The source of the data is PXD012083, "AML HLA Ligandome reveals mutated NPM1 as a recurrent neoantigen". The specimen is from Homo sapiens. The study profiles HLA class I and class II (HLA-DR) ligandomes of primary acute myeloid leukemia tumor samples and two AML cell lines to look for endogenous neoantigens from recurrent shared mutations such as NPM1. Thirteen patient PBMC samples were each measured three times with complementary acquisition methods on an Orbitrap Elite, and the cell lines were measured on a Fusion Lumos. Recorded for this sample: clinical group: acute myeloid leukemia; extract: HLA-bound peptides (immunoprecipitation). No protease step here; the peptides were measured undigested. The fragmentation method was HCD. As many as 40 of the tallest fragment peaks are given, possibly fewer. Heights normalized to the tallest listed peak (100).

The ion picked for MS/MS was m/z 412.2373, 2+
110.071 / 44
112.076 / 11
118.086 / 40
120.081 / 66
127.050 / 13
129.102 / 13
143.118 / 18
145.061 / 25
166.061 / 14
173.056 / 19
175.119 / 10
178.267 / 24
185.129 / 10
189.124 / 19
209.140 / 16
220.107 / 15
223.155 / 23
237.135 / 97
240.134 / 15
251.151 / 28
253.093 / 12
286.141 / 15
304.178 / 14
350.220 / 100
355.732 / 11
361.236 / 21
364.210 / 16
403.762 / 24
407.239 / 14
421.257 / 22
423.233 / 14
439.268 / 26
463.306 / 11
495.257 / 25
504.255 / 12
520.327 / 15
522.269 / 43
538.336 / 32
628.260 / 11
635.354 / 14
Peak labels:
m/z 118.086: y1 +V
m/z 189.124: y2 +A
m/z 439.268: y4 +HI
m/z 538.336: y5 +V
m/z 173.056: b2 +DG
m/z 286.141: b3 +I
m/z 522.269: b5 +VH
m/z 635.354: b6 +I
m/z 421.257: y4-H2O
m/z 504.255: b5-H2O
m/z 145.061: a2
m/z 350.220: internal IVH
m/z 407.239: internal GIVH
m/z 463.306: internal IVHI
m/z 110.071: immonium H
Match: DGIVHIAV (confidence 99%)
Mods: none; Molecular formula: C37H62N10O11; Calculated mass: 822.4600 Da; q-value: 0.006; Taxon: Homo sapiens